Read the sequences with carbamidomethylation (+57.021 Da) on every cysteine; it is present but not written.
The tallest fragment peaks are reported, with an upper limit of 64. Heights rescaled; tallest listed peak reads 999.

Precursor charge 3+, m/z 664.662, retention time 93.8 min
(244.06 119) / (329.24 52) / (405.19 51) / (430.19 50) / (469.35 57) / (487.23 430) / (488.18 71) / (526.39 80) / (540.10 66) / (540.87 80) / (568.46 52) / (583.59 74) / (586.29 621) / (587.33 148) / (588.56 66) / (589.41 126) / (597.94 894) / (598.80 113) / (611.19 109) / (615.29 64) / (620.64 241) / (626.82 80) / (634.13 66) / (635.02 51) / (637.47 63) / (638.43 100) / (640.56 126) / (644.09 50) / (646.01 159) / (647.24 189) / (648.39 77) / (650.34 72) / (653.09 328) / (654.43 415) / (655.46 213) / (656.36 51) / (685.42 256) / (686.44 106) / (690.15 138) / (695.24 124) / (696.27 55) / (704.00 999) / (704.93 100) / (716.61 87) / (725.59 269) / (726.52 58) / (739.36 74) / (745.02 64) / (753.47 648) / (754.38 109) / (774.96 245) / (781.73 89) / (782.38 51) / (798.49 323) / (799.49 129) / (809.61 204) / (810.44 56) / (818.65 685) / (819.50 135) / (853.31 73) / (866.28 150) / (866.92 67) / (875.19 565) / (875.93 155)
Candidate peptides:
- DQLSVLDNGVDIVVGTPGR + a calcium ion in place of two protons (+37.947 Da) (site open) - highly likely
From protein: ATP-dependent RNA helicase DDX1 (Ddx1, Q641Y8)
Protein positions: 331-349
Observed mass: 1990.964 Da
Annotated peaks: 244.06 b2 | 430.19 y4 | 469.35 y5-H2O | 487.23 y5 | 488.18 y5 13C | 586.29 y6 | 587.33 y6 13C | 597.94 b11++ | 638.43 b6-H2O | 654.43 b12++ | 685.42 y7 | 686.44 y7 13C | 704.00 b13++ | 725.59 y14++ | 753.47 b14++ | 774.96 y15++ | 781.73 b15++ | 798.49 y8 | 799.49 y8 13C | 818.65 y16++ | 875.19 y17++

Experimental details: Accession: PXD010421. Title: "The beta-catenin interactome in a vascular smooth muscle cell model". Sample origin: Rattus norvegicus. Affinity purification of beta-catenin from rat aortic vascular smooth muscle cells (A10) followed by LC-MS/MS to identify novel beta-catenin interacting proteins. Anti-beta-catenin immunoprecipitates were compared with pre-immune rabbit serum negative control pull-downs from separate biological replicates. The sample: strain: A10 (ATCC CRL-1476); material: aortic vascular smooth muscle cells; medium: high glucose DMEM with 10% fetal bovine serum; treatment: anti-beta-catenin antibody pull-down; extract: immunoprecipitate eluate. Digestion was done with trypsin. These are CID spectra acquired on LTQ Orbitrap Elite. Expect fragment mass errors of up to 0.5 m/z.